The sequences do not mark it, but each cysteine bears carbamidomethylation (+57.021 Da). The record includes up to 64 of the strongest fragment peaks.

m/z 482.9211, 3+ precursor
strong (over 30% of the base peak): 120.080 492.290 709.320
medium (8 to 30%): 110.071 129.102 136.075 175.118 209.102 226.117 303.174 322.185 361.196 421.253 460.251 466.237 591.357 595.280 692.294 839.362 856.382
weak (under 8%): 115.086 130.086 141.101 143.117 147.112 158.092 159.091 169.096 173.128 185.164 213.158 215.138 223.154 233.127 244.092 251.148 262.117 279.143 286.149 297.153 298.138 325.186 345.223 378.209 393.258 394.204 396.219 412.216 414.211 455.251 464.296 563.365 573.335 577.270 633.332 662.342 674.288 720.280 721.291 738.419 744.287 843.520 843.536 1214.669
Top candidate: AHLVAVFNEYQR, probability 0.99
PTMs: none; Molecular formula: C66H99N19O18; Calculated mass: 1445.7415 Da; Matched intensity: 70%; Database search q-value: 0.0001
Fragment annotation: 120.080 Imm-F, 492.290 b5, 709.320 y5, 175.118 y1, 466.237 y3, 322.185 b3, 591.357 b6, 136.075 Imm-Y, 209.102 b2, 595.280 y4, 110.071 Imm-H, 421.253 b4, 692.294 y5-NH3, 839.362 y6-NH3, 303.174 y2, 856.382 y6, 185.164 internal LV-CO, 251.148 internal HL, 563.365 a6, 286.149 y2-NH3, 223.154 internal HL-CO, 262.117 internal FN, 464.296 a5, 577.270 y4-H2O, 158.092 y1-NH3, 213.158 internal LV, 393.258 a4, 738.419 b7, 244.092 internal NE

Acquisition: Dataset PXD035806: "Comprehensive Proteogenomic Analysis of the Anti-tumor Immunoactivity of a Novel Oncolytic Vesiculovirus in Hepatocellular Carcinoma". The sample derives from Mus musculus. Recorded for this sample: extract: FFPE tissue, SDS lysis, FASP trypsin digestion. Digestion of the proteins employed trypsin. The peptides were measured on Orbitrap Exploris 480.